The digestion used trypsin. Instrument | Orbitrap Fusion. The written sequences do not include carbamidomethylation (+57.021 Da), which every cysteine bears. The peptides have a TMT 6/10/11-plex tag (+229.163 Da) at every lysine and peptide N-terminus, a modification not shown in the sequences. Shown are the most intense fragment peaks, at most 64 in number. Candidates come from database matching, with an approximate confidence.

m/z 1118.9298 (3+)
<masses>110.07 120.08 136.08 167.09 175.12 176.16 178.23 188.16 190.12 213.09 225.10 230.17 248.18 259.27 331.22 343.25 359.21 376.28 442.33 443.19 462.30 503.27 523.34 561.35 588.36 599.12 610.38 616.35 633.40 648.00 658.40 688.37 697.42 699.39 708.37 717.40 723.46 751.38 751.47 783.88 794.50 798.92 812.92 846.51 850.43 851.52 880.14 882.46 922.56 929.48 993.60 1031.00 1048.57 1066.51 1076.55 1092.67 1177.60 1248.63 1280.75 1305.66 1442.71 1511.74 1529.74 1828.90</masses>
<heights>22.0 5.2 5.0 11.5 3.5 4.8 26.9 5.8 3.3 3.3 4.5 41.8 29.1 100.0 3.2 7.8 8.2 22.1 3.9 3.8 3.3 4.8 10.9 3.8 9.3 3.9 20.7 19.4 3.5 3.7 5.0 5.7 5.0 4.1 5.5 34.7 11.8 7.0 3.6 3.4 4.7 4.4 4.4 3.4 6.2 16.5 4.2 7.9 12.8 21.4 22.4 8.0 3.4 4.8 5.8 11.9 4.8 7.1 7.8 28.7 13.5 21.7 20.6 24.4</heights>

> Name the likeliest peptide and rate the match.
ESGITPDFTAGHSLGEYSALVAAGALSFK (confidence 0.99)

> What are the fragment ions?
imm. H (110.07), imm. F (120.08), imm. Y (136.08), internal PD (213.09), internal HS (225.10), intact tag (230.17), a1+ (331.22), b1+ (359.21), y1+ (376.28), b3+ (503.27), y2+ (523.34), a4+ (588.36), y3+ (610.38), b4+ (616.35), b5-H2O+ (699.39), b5+ (717.40), y4+ (723.46), y5+ (794.50), b14-H2O++ (812.92), b15++ (850.43), y6+ (851.52), y7+ (922.56), b7+ (929.48), y8+ (993.60), b18-H2O++ (1031.00), b19-H2O++ (1066.51), b8+ (1076.55), y9+ (1092.67), b9+ (1177.60), b10+ (1248.63), b11+ (1305.66), b12+ (1442.71), b13-H2O+ (1511.74), b13+ (1529.74), b16+ (1828.90)

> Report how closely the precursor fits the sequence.
The expected m/z is 1118.9256, making the error +3.8 ppm.

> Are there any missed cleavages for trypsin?
Zero.

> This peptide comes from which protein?
Malonyl CoA-acyl carrier protein transacylase (fabD, P71019), residues 79 to 107.